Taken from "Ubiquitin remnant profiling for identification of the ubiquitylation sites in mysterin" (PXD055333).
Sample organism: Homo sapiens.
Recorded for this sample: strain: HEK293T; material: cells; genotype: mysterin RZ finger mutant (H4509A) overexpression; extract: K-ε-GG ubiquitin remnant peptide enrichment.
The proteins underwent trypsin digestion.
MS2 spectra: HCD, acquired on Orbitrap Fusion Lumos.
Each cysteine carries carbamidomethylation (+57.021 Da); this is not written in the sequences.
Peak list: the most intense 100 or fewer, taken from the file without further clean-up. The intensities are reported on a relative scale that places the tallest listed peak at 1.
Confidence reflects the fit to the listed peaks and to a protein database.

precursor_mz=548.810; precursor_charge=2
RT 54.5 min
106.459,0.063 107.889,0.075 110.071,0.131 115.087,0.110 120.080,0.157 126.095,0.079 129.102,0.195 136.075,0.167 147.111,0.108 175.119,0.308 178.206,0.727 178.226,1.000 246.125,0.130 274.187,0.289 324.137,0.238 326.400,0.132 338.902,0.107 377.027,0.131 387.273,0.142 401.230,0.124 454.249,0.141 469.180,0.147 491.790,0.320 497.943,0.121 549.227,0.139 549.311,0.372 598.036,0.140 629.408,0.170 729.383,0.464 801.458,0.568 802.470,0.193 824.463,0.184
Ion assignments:
175.119: y1+
274.187: y2+
387.273: y3+
629.408: y4+
801.458: y6+
401.230: y6++
Suggested sequence: [Gln->pyro-Glu]-QALGDK[GG]IVR
Chance of being right: 99%
Alternative assignments: none close
Modified residues: cyclisation to pyroglutamate on the N-terminus and a diglycine remnant of ubiquitin on K6
Molecular formula: C47H81N15O15
Backbone bonds with an ion: 5 of 8